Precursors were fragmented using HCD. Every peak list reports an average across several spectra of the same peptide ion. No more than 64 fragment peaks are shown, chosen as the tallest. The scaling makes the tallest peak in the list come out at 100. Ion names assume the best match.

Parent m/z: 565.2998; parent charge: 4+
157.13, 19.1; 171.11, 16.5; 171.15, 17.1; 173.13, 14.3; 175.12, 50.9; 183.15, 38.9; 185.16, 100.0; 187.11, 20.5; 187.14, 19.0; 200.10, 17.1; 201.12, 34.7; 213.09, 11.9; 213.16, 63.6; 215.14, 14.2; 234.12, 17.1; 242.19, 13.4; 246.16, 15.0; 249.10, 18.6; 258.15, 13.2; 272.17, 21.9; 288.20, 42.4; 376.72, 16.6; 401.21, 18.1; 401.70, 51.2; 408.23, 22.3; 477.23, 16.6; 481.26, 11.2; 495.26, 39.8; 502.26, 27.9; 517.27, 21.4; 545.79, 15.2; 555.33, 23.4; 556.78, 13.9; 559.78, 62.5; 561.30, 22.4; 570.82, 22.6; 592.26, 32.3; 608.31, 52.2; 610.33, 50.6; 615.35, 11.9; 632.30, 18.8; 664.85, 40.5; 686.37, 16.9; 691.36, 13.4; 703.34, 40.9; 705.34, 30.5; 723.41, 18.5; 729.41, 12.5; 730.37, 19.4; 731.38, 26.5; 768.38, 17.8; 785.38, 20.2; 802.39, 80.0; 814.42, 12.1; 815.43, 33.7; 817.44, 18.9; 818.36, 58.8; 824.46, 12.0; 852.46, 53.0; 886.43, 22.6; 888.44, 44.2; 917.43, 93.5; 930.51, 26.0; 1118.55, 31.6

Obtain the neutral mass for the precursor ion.
Neutral mass: 2257.170 Da; formula: (m/z − 1.00728) × 4.

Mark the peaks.
y4 (477.23), y5 +D (592.26), y6 +L (705.34), y7 +P (802.39), y7(2+) (401.70), y10(2+) +PIK (570.82), y13(2+) +EHE (768.38), b5 (610.33), b6 +L (723.41), b7 +E (852.46), b8(2+) +H (495.26), b9 +E (1118.55), b9(2+) (559.78), b10(2+) +P (608.31), b11(2+) +I (664.85), y2-H2O (258.15), b3-H2O(2+) (175.12), a7 (824.46)

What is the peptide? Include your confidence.
- RPIQDLEHEPIKPLDNSEK: confident

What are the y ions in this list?
y4, y5, y6, y7, y10 and y13.